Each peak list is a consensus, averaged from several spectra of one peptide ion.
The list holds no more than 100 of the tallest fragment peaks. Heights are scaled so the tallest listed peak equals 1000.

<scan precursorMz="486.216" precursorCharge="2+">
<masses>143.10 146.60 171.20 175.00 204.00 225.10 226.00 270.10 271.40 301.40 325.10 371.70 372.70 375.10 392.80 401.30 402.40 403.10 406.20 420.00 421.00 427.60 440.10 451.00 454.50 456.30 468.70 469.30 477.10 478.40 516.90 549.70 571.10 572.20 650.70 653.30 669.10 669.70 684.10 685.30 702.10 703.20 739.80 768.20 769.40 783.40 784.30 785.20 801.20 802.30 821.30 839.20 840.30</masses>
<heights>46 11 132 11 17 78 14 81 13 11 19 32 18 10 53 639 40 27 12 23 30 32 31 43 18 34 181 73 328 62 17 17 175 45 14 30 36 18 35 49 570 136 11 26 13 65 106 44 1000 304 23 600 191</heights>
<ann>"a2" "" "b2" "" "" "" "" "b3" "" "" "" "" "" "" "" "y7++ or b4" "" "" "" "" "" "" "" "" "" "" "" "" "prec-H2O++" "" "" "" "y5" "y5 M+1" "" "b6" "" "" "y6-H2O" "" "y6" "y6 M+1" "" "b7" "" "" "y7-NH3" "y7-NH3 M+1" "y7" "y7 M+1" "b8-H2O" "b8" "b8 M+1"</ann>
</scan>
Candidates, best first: {"AVVMDHDAN": "very strong, 99%"}
PTMs: none
Monoisotopic mass: 970.4178 Da
Matched intensity: 80%
Bond coverage: 6 of 8
Species: Escherichia coli
Residues the ladder does not order: A1-V2, D5-H6

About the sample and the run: The sample was taken from Escherichia coli. The method of fragmentation was CID. Fragment m/z values are accurate only to about 0.5.